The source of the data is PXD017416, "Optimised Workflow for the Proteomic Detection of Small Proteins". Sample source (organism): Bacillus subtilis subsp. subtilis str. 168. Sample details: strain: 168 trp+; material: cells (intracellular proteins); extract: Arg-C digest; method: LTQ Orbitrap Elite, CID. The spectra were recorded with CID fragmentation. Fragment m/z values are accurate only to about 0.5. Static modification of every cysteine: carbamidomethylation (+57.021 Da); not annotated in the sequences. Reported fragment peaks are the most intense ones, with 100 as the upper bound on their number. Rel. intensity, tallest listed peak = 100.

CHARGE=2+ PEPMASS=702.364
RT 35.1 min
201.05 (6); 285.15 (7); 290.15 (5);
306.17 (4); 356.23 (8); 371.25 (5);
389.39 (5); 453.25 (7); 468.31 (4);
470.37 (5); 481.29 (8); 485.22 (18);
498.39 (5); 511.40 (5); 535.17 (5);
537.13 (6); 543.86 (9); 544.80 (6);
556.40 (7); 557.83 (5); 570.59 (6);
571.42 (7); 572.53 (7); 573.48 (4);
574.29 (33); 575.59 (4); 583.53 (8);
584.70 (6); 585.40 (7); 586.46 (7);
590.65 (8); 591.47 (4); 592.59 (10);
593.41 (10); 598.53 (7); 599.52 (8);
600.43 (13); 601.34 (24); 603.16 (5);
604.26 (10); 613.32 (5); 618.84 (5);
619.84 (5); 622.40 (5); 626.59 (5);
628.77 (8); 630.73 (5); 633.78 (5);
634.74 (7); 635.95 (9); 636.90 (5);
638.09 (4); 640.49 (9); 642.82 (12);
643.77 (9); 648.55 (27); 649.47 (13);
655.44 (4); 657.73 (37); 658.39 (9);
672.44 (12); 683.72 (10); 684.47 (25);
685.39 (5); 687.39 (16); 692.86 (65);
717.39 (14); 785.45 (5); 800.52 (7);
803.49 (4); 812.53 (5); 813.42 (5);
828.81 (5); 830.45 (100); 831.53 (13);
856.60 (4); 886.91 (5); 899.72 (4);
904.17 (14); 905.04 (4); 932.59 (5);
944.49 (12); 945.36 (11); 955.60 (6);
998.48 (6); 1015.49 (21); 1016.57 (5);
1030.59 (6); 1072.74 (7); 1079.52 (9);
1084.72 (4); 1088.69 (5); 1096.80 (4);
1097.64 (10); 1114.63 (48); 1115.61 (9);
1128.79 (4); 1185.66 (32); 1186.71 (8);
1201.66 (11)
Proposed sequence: MNKTELINAVAEA
Conf.: high
Alternative assignments: none
Modifications: none | Monoisotopic mass: 1402.7126 Da | Share of listed intensity explained: 47% | Bond coverage: 9 of 12 | Protein: DNA-binding protein HU 1 (hbs, P08821) | Residues: 1-13 | Organism: Bacillus subtilis
Annotated peaks: y3 +AEA = 290.15, y6 +NAV = 574.29, y7 +I = 687.39, y8 +L = 800.52, y10 +TE = 1030.59, b5 = 604.26, b6 +L = 717.39, b7 +I = 830.45, b8 +N = 944.49, b9 +A = 1015.49, b10 +V = 1114.63, b11 +A = 1185.66, b11 2+ = 593.41, b12 2+ +E = 657.73, y2-H2O = 201.05, y4-H2O = 371.25, b3-H2O = 356.23, b7-H2O = 812.53, b9-NH3 = 998.48, b10-NH3 = 1097.64, prec-H2O 2+ = 692.86, b7 isotope = 831.53, b9 isotope = 1016.57, b10 isotope = 1115.61, b11 isotope = 1186.71